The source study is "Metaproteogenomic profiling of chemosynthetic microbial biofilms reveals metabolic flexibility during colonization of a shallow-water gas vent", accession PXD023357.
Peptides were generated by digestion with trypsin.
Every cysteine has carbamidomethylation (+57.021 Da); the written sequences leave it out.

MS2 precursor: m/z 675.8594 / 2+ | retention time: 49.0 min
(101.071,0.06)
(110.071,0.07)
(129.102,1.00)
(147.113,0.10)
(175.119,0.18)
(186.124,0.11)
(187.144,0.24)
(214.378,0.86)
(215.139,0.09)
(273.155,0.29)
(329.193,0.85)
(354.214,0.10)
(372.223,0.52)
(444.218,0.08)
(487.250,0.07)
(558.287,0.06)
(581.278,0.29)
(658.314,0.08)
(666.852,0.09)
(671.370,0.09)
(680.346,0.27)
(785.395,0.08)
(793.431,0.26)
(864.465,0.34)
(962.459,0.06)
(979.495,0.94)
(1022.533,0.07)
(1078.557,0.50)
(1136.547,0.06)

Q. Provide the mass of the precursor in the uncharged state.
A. Applying (m/z − 1.00728) × 2 yields 1349.704 Da.

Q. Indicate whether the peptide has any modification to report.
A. Modifications to report: none.

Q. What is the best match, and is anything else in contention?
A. {"KGSVDALVHDGPR": 0.99}

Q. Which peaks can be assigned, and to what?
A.
mz,ion
110.07,imm H
175.12,y1
186.12,b2
273.16,b3
329.19,y3
354.21,b4-H2O
372.22,b4
444.22,y4
487.25,b5
558.29,b6
581.28,y5
666.85,precursor-H2O^2
671.37,b7
680.35,y6
793.43,y7
864.47,y8
962.46,y9-NH3
979.50,y9
1022.53,b10
1078.56,y10

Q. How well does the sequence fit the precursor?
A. Using the theoretical m/z of 675.8599, one obtains an error of -0.7 ppm.

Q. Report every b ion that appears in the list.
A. b2, b3, b4, b5, b6, b7 and b10.

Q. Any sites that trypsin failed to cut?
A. missed=1; after K1.

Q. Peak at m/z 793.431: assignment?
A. mz=793.431; ion=y7; description=the last 7 residues (LVHDGPR), charge 1+